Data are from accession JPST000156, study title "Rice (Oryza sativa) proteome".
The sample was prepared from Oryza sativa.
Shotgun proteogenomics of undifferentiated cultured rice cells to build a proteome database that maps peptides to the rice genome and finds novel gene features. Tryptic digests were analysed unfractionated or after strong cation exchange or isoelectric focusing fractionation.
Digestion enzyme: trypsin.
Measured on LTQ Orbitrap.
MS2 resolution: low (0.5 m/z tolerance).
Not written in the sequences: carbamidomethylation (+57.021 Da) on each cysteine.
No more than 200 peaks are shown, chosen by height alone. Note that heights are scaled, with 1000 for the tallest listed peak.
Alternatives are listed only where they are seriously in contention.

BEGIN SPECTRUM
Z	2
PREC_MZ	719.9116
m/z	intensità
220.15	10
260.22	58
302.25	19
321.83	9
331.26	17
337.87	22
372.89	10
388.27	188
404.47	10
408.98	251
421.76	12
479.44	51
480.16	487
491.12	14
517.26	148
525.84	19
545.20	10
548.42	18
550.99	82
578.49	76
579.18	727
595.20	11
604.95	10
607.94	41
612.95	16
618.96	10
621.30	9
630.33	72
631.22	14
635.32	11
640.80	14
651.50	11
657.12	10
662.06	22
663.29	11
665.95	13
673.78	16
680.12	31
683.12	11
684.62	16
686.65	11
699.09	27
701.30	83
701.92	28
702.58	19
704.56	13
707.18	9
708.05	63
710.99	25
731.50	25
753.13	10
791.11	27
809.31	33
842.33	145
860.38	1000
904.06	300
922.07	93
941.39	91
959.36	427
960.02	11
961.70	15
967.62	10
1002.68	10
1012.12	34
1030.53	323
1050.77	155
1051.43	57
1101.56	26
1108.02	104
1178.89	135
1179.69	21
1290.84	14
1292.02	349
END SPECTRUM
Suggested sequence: [Gln->pyro-Glu]-QLLAAVETLEGALK
Assignment confidence: 80%
Also possible: [Gln->pyro-Glu]-QILAAVETLEGALK (15%)
Observed mass: 1437.809 Da
Peak assignments, taking the likeliest candidate:
mz,ion
260.22,y2
337.87,b3
388.27,y4
408.98,b4
480.16,b5
517.26,y5
550.99,y11++ or a6
579.18,b6
607.94,y12++
630.33,y6
631.22,y6 iso1
708.05,b7
710.99,p-H2O++
731.50,y7
809.31,b8
842.33,y8-H2O
860.38,y8
941.39,y9-H2O
959.36,y9
1030.53,y10
1051.43,b10
1101.56,y11